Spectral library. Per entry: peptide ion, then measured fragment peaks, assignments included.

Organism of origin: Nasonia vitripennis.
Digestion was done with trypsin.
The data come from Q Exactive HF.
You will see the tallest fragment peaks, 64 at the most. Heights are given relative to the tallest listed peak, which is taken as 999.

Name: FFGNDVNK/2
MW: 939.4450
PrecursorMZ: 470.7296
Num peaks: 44
70.066 44
72.081 68 V immonium
74.061 24
84.081 52 K-17 immonium
86.097 146
88.040 20 D immonium
101.071 26
110.071 35
120.081 999 F immonium
129.102 146 y1-18
130.087 36 y1-17
136.076 62
143.117 54
147.112 64 y1
157.133 13
159.076 20
172.072 11 GN internal
173.128 78
175.086 19
175.118 34
180.101 25
187.072 18
187.144 24
201.123 12
215.235 12
226.117 25
234.124 22
244.129 20 y2-17
261.155 140 y2
267.149 334 a2
287.098 70 GND internal
295.143 33 b2
302.462 12
341.143 20
360.222 33 y3
386.165 31 GNDV internal
434.167 11 FGND internal
475.248 10 y4
516.267 22
604.334 11
611.267 21
646.314 263 y6
679.324 21
793.383 59 y7
Conf.: confident

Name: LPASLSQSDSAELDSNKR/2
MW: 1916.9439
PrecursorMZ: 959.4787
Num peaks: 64
138.054 124
147.112 79
169.097 85 PA internal
175.119 426 y1
183.149 143 a2
204.086 101
211.144 257 b2
238.118 83 PAS-18 internal
256.128 128 PAS internal
260.105 128
282.181 157 b3
341.218 90 a4
351.202 312 b4-18
369.213 350 b4
454.300 234 a5
456.313 77
464.288 180 b5-18
482.297 219 b5
504.289 494 y4
551.316 116 b6-18
569.326 98 b6
619.314 226 y5
673.369 272
697.384 134 b7
718.833 125 y13^2
731.369 124
732.394 336 y6
775.373 78 y14^2
786.369 82
818.891 296 y15^2
850.471 86
854.407 118 y16^2
857.869 101
861.440 208 y7
882.928 104
893.932 140 y17-18^2
894.430 185 y17-17^2
899.447 213 b9
900.432 106
902.935 840 y17^2
932.484 147 y8
933.463 101
940.510 90
941.485 181
941.957 125
943.464 115
950.474 504 parent-18^2
1019.510 500 y9
1134.533 294 y10
1186.554 87 b12
1187.477 181
1221.571 644 y11
1300.569 168
1314.629 194
1331.602 79 y12-18
1332.605 144 y12-17
1349.624 328 y12
1414.660 153 b14
1415.689 103
1419.619 85 y13-17
1436.662 999 y13
1549.743 223 y14
1636.779 204 y15
1707.817 241 y16
Conf.: confident